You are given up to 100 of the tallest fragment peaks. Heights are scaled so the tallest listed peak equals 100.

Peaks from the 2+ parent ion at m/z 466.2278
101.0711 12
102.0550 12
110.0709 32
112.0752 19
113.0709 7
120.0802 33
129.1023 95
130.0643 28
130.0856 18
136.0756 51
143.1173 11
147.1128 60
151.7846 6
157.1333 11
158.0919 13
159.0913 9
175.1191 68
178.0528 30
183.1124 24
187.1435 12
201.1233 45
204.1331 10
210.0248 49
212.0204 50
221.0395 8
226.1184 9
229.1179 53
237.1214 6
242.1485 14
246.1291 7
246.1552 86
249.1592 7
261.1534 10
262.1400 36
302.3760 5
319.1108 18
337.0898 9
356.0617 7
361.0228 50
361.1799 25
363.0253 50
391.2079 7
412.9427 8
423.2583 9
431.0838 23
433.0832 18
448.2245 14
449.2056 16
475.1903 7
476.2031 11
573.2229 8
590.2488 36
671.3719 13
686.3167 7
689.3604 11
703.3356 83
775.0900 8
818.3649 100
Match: IDLNDDAR, secure
Mods: none | Molecular formula: C37H62N12O16 | Precursor error: +0.4 ppm | Explained intensity: 36% | Cleavages seen: 7 of 7 | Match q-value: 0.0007 | Measured neutral mass: 930.441 Da | Residues the ladder does not order: none
Fragment ions:
818.3649 → y7
246.1552 → y2
703.3356 → y6
175.1191 → y1
229.1179 → b2
201.1233 → a2
590.2488 → y5
361.1799 → y3
158.0919 → y1-NH3
476.2031 → y4
573.2229 → y5-NH3
686.3167 → y6-NH3

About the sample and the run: The protease used was trypsin. MS instrument: Orbitrap Fusion. Peaks come from MaxQuant's processed lists, in which most multiply charged fragments are given as 1+.